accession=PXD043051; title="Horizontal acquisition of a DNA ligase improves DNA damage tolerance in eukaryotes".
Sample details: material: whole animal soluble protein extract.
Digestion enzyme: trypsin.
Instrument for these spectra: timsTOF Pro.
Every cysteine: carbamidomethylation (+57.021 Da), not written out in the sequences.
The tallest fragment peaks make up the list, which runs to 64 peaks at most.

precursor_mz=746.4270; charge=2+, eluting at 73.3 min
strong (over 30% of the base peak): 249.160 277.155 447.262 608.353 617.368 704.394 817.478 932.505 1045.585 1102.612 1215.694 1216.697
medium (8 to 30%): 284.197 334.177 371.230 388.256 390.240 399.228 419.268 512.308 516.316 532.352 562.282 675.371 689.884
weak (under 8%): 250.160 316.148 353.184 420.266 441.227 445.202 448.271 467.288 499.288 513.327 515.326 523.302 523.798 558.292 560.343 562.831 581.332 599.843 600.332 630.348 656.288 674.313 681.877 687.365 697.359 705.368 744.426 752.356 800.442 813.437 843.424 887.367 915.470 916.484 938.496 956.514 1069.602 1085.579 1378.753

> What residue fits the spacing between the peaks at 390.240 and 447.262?
Subtraction gives 57.022, which matches the residue mass of glycine (G) (57.021).

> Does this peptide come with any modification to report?
The answer is no.

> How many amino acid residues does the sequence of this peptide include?
Its length is 13 residues.

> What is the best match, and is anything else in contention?
LYLGLDLSTQQLK [99%]

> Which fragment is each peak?
mz,ion
249.160,a2
277.155,b2
284.197,internal-LGL
316.148,internal-DLS
334.177,internal-YLG
371.230,y3-NH3
388.256,y3
390.240,b3
419.268,a4
445.202,internal-STQQ
447.262,b4
499.288,y4-NH3
516.316,y4
523.302,y9++
523.798,y9++ isotope
532.352,a5
560.343,b5
599.843,y11-NH3++
600.332,y5-NH3
608.353,y11++
617.368,y5
675.371,b6
687.365,y6-NH3
689.884,y12++
704.394,y6
817.478,y7
932.505,y8
1045.585,y9
1085.579,y10-NH3
1102.612,y10
1215.694,y11
1216.697,y11 isotope
1378.753,y12

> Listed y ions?
y3, y4, y5, y6, y7, y8, y9, y10, y11 and y12.

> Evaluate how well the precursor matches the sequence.
The m/z should be 746.4245 in theory, so the error is +3.4 ppm.